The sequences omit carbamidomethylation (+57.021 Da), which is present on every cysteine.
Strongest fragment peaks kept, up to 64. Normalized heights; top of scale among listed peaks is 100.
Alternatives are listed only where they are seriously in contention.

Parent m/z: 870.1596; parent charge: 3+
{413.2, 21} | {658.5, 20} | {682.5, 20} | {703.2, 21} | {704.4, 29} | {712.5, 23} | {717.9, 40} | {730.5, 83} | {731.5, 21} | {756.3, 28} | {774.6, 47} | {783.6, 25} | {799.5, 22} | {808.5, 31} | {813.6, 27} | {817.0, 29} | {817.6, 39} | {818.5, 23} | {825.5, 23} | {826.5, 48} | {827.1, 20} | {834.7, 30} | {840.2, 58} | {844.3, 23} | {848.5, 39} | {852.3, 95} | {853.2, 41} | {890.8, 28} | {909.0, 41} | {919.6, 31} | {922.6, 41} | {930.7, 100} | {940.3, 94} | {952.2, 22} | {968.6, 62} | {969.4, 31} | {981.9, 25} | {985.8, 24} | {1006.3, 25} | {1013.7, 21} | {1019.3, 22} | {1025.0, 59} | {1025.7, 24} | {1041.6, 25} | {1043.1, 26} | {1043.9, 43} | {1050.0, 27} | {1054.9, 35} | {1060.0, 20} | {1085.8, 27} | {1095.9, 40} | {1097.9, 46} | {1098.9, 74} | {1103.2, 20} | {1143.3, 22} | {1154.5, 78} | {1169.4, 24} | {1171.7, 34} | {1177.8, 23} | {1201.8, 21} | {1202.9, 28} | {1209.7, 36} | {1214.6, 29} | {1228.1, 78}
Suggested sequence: GFEIK[Label:13C(6)15N(2)]PEIAGLMLSAIISDSLLFK[Label:13C(6)15N(2)]
Reliability: 99%
Modified residues: a heavy SILAC label on K5 and a heavy SILAC label on K24
Theoretical neutral mass: 2607.4568 Da
Mass error: +0.0 ppm
Matched intensity: 38%
Backbone bonds with an ion: 12 of 23
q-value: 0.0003
From protein: Probable manganese-dependent inorganic pyrophosphatase (ppaC, P65752)
Species: Staphylococcus aureus
Observed mass: 2607.457 Da
Fragment ions:
- 730.5: y6
- 817.6: y7 +S
- 930.7: y8 +I
- 1043.9: y9 +I
- 1201.8: y11 +SA
- 808.5: y15++
- 844.3: y16++ +A
- 1013.7: y19++ +PEI
- 1202.9: y22++ +EIK[Label:13C(6)15N(2)]
- 922.6: b8
- 783.6: b15++
- 840.2: b16++ +I
- 940.3: b18++ +IS
- 1097.9: b21++ +DSL
- 1154.5: b22++ +L
- 1228.1: b23++ +F
- 1025.7: y9-H2O
- 731.5: y6 M+1
- 818.5: y7 M+1

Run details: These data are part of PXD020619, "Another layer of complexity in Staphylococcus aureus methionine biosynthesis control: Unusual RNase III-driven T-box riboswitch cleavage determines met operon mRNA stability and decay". Sample source (organism): Staphylococcus aureus subsp. aureus str. Newman. The sample was digested using trypsin. Acquired with CID fragmentation. MS2 resolution: low (0.5 m/z tolerance).